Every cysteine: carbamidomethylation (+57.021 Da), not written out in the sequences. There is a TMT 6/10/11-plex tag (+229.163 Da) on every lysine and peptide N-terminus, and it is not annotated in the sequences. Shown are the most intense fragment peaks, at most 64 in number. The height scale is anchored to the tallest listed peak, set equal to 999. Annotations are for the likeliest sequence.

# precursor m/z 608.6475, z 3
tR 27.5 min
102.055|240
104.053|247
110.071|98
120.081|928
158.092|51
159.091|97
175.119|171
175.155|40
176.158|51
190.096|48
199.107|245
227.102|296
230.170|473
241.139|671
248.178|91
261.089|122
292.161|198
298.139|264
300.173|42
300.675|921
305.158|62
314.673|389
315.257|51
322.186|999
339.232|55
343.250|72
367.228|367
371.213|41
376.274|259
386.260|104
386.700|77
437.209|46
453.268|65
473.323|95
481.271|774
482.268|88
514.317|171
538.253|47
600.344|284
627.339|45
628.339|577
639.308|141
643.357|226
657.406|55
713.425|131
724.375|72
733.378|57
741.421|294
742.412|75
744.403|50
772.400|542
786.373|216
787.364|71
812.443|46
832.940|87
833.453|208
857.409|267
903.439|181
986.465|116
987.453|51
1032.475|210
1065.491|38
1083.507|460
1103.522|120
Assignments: 102.055: imm. E, 110.071: imm. H, 120.081: imm. F, 158.092: y1-NH3, 175.119: y1, 199.107: internal PE-CO, 227.102: internal PE, 230.170: cleaved tag, 241.139: b2++, 298.139: internal PEA, 305.158: y2-NH3, 314.673: b3++, 322.186: y2, 339.232: a1, 367.228: b1, 371.213: b4++, 437.209: y3, 481.271: b2, 600.344: a3, 628.339: b3, 639.308: y5, 713.425: a4, 741.421: b4, 786.373: y6, 857.409: y7, 1065.491: y9-H2O, 1083.507: y9
Best hit: HNFLPEAFTTDFR
Posterior probability: 99%
PTMs: only the fixed ones
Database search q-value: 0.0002
From protein: alpha-1,2-Mannosidase (EDEM3, A0A8V0YJ07)
Observed mass: 1822.921 Da

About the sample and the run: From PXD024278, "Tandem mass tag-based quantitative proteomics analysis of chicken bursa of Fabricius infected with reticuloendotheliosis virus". Taxonomy: Gallus gallus. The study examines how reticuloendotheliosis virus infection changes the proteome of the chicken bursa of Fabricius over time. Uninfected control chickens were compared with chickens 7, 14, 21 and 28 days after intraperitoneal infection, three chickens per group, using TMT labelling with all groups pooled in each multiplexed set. Sample details: strain: specific-pathogen-free chicken; material: bursa of Fabricius; fraction: 5. Digestion protease: trypsin. The fragmentation method was HCD, and the measurements were made on Q Exactive Plus.